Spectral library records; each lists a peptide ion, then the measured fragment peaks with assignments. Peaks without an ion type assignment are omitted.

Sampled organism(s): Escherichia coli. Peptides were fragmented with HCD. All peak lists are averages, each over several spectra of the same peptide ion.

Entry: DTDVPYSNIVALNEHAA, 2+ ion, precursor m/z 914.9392
m/z 102.055; I 11; label immonium E
m/z 110.071; I 89; label immonium H
m/z 136.076; I 59; label immonium Y
m/z 169.134; I 19; label int. VP-CO
m/z 171.113; I 11; label int. VA
m/z 187.108; I 34; label int. DV-CO
m/z 189.087; I 21; label a2
m/z 197.129; I 18; label int. VP
m/z 199.072; I 92; label b2-H2O
m/z 202.083; I 9; label int. SN
m/z 209.104; I 13; label int. HA
m/z 215.102; I 10; label int. DV
m/z 217.082; I 39; label b2
m/z 233.129; I 50; label int. PY-CO
m/z 244.093; I 9; label int. NE
m/z 261.124; I 27; label int. PY
m/z 298.151; I 36; label y3
m/z 314.099; I 100; label b3-H2O
m/z 315.167; I 11; label int. SNI
m/z 332.109; I 98; label b3
m/z 348.156; I 18; label int. PYS
m/z 381.150; I 12; label int. NEH
m/z 427.194; I 9; label y4
m/z 462.199; I 36; label int. PYSN
m/z 541.236; I 18; label y5
m/z 575.283; I 33; label int. PYSNI
m/z 636.318; I 10; label y6-H2O
m/z 654.320; I 15; label y6
m/z 725.356; I 23; label y7
m/z 824.431; I 19; label y8
m/z 1138.592; I 10; label y11
m/z 1398.698; I 13; label y13
How sure: secure

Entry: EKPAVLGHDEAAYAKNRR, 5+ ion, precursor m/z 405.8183
m/z 110.071; I 33; label immonium H
m/z 136.076; I 43; label immonium Y
m/z 169.097; I 17; label b3-H2O^2
m/z 175.119; I 39; label y1
m/z 240.134; I 23; label b2-H2O
m/z 268.166; I 11; label int. PAV
m/z 322.701; I 27; label y5^2
m/z 408.224; I 67; label b4-H2O
m/z 426.235; I 19; label b4
m/z 439.752; I 23; label y7^2
m/z 444.224; I 81; label y11^3
m/z 463.231; I 90; label y12^3
m/z 475.271; I 26; label y8^2
m/z 500.927; I 100; label y13^3
m/z 539.790; I 35; label y9^2
m/z 597.304; I 77; label y10^2
m/z 694.342; I 32; label y12^2
m/z 750.887; I 17; label y13^2
How sure: secure